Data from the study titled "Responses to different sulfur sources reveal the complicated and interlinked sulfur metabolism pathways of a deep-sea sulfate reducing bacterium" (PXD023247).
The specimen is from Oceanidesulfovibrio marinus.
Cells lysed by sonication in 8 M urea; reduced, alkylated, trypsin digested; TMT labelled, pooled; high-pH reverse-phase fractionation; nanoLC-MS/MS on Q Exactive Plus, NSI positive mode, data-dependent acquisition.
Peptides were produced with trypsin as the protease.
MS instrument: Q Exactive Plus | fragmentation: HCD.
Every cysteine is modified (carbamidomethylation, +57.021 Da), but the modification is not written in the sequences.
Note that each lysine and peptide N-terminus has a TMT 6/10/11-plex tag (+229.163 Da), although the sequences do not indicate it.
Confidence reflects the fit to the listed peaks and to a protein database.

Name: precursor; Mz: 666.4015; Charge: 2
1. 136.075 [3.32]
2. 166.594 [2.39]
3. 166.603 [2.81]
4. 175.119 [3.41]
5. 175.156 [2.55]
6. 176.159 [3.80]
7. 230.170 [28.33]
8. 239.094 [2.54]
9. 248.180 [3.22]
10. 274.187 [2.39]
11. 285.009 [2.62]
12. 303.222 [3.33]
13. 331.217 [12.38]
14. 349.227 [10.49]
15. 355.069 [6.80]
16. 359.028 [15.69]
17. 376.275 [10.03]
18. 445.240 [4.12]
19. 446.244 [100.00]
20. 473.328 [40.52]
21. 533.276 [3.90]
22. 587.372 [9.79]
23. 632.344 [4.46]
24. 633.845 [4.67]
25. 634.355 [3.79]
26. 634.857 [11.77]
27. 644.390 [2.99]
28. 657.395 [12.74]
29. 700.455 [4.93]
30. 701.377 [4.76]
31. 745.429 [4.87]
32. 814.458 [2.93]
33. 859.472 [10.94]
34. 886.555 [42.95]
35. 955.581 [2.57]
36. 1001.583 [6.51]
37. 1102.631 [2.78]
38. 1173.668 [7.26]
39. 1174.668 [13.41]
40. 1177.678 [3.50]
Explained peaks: 230.170 tag ion | 303.222 a1 | 331.217 b1 | 376.275 y1 | 446.244 b2 | 473.328 y2 | 533.276 b3 | 587.372 y3 | 632.344 b4 | 657.395 prec-H2O^2 | 700.455 y4 | 745.429 b5 | 859.472 b6 | 886.555 y6 | 1001.583 y7
Suggested sequence: TN(deam)SVLNPK (confidence 99%)
Modified residues: deamidation on N2
Monoisotopic mass: 1330.7862 Da
Precursor neutral mass: 1330.788 Da
Order not fixed by the main ion series: none